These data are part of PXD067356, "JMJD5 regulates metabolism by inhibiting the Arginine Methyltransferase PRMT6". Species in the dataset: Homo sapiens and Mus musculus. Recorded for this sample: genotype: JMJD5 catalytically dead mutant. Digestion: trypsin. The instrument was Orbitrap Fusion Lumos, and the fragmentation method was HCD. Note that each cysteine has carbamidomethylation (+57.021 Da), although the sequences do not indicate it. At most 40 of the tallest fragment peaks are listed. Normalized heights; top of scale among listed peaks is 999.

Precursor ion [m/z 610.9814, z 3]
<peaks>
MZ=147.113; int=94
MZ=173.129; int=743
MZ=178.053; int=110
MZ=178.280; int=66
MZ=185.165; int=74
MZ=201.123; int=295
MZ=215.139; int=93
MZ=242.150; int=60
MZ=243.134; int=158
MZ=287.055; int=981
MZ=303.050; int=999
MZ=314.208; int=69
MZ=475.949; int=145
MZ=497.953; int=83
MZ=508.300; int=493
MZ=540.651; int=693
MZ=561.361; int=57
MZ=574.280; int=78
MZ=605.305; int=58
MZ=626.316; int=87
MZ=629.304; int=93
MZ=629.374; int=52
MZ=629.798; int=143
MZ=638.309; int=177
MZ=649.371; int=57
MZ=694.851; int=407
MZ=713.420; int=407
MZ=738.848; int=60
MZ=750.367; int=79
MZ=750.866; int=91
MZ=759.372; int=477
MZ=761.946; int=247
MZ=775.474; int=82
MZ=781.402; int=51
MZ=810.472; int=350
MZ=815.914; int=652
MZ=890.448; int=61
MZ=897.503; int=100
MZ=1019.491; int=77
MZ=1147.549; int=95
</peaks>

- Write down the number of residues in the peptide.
  It has 15 residues.

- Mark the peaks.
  [(147.113, "y1"), (890.448, "y7"), (1019.491, "y8"), (1147.549, "y9"), (574.280, "y9++"), (638.309, "y10++"), (694.851, "y11++"), (759.372, "y12++"), (815.914, "y13++"), (201.123, "b2"), (314.208, "b3"), (629.304, "y10-H2O++"), (629.798, "y10-NH3++"), (750.367, "y12-H2O++"), (750.866, "y12-NH3++"), (173.129, "a2"), (605.305, "precursor-NH3+++"), (215.139, "int(LE-CO)"), (242.150, "int(IQ)"), (243.134, "int(LE)")]

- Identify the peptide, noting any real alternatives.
  SLLEIQQEEARQMQK
Match probability: 99%